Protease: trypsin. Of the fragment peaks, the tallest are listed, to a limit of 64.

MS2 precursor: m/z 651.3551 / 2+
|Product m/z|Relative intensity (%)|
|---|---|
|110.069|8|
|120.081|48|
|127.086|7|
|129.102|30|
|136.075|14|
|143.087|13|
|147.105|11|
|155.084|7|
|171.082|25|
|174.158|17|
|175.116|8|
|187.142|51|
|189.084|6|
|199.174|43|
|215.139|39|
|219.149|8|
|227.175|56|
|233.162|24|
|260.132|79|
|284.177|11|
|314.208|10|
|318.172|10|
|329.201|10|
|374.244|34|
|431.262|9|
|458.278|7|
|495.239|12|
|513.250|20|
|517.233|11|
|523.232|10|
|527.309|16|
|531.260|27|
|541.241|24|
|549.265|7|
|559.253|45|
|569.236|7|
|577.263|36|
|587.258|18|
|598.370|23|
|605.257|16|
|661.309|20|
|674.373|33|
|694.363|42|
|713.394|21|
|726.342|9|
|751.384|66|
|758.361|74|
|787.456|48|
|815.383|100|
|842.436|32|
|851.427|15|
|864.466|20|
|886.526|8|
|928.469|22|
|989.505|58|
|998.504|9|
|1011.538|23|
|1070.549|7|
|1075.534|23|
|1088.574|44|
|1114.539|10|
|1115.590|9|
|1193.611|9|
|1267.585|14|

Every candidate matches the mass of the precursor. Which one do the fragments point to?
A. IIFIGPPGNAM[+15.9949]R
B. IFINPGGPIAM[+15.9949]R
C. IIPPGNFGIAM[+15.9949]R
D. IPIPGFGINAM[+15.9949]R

Answer: A
Totals of matched b and y ions: 7 for A, 3 for B, 3 for C and 1 for D.

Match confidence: 98%
Fragment annotation: 120.081 [imm(F)], 227.175 [b2], 374.244 [b3], 431.262 [internal IFIG], 661.309 [y6], 694.363 [y7-CH4SO], 751.384 [y8-CH4SO], 758.361 [y7], 815.383 [y8], 864.466 [y9-CH4SO], 928.469 [y9], 1011.538 [y10-CH4SO], 1075.534 [y10]